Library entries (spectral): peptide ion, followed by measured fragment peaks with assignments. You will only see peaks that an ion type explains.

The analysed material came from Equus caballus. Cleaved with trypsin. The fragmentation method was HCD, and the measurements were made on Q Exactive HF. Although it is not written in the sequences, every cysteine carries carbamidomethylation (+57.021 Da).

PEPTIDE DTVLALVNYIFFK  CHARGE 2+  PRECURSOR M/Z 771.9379
[120.082 11] imm(F), [129.103 9] y1-H2O, [130.087 9] y1-NH3
[136.076 47] imm(Y), [147.114 18] y1, [185.130 10] internal LA
[185.166 17] internal VL-CO, [189.088 13] a2, [199.072 28] b2-H2O
[213.161 26] internal VL, [217.083 31] b2, [278.116 9] internal NY
[284.198 7] internal VLA, [294.183 18] y2, [298.141 100] b3-H2O
[316.152 53] b3, [377.184 12] internal VNY, [391.200 13] internal NYI
[411.225 9] b4-H2O, [429.237 22] b4, [441.252 45] y3
[482.263 13] b5-H2O, [490.268 13] internal LVNY, [500.274 24] b5
[554.337 18] y4, [717.402 13] y5, [831.444 31] y6
[930.512 41] y7, [1043.597 43] y8, [1114.635 57] y9
[1227.719 29] y10
How sure: very high

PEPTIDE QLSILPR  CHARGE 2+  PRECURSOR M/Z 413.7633
[60.045 5] imm(S), [70.066 42] imm(P), [84.045 7] imm(Q-NH3)
[86.097 100] imm(L/I), [101.072 5] a1, [173.129 9] internal LS-CO
[175.120 16] y1, [201.125 7] internal LS, [214.156 11] a2
[224.140 7] b2-H2O, [225.125 4] b2-NH3, [255.146 7] y2-NH3
[272.173 18] y2, [385.258 20] y3, [404.758 17] parent-H2O(2+)
[498.341 6] y4, [585.374 33] y5
How sure: high

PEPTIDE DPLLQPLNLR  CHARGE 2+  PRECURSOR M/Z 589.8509
[84.045 6] imm(Q-NH3), [86.097 100] imm(L/I), [101.072 8] imm(Q)
[175.120 11] y1, [183.150 7] internal PL-CO, [185.093 15] a2
[211.145 7] internal PL, [213.088 27] b2, [308.162 8] b3-H2O
[326.173 50] b3, [439.257 14] b4, [595.360 5] y5-NH3
[612.385 71] y5, [723.419 11] y6-NH3, [740.444 49] y6
[853.529 36] y7, [966.612 10] y8
How sure: very high

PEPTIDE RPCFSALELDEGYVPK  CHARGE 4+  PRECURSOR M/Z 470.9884
[130.087 8] y1-NH3, [136.076 35] imm(Y), [147.114 18] y1
[157.135 10] internal AL-CO, [185.129 7] internal AL, [193.098 7] internal GY-CO
[197.130 10] internal VP, [207.600 10] b3(2+), [215.140 16] internal LE-CO
[221.093 6] internal GY, [225.125 6] internal LE-H2O, [226.156 15] y2-H2O
[229.119 6] internal LD, [243.135 14] internal LE, [244.167 100] y2
[245.078 8] internal DE, [254.162 26] b2, [302.100 8] internal DEG
[315.645 6] b5-H2O(2+), [324.652 5] b5(2+), [343.236 15] y3
[414.193 23] b3, [506.301 5] y4, [533.269 8] a4
[561.262 11] b4, [563.323 16] y5, [630.283 9] b5-H2O
[648.294 9] b5, [691.337 11] a6, [719.333 38] b6
[804.420 7] a7, [807.392 9] y7, [832.415 23] b7
[961.457 26] b8
How sure: very high

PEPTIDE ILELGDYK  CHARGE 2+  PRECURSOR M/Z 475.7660
[84.045 3] imm(E-H2O), [84.082 6] imm(K-NH3), [86.097 100] imm(L/I)
[102.056 6] imm(E), [129.103 9] y1-H2O, [130.087 4] y1-NH3
[136.076 7] imm(Y), [143.119 14] internal LG-CO, [147.113 9] y1
[171.114 5] internal LG, [199.182 27] a2, [215.140 8] internal LE-CO
[227.177 11] b2, [243.136 3] internal LE, [310.178 14] y2
[482.225 5] y4, [595.311 6] y5, [724.354 15] y6
[837.436 9] y7
How sure: very high

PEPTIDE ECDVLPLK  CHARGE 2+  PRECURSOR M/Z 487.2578
[70.066 14] imm(P), [72.082 17] imm(V), [84.045 15] imm(E-H2O)
[84.082 6] imm(K-NH3), [86.097 15] imm(L/I), [88.040 10] imm(D)
[102.056 18] a1, [129.103 11] y1-H2O, [130.087 12] y1-NH3
[133.043 4] imm(C(cam)), [147.113 33] y1, [183.150 16] internal LP-CO
[187.109 12] internal DV-CO, [211.145 20] internal LP, [215.104 6] internal DV
[260.198 15] y2, [272.071 22] b2-H2O, [290.080 4] b2
[324.230 3] internal LPL, [339.242 4] y3-H2O, [357.251 100] y3
[375.135 5] internal CDV, [387.099 50] b3-H2O, [405.109 3] b3
[422.734 3] y7(2+), [470.336 35] y4, [569.404 9] y5
[684.432 33] y6, [844.456 3] y7
How sure: very high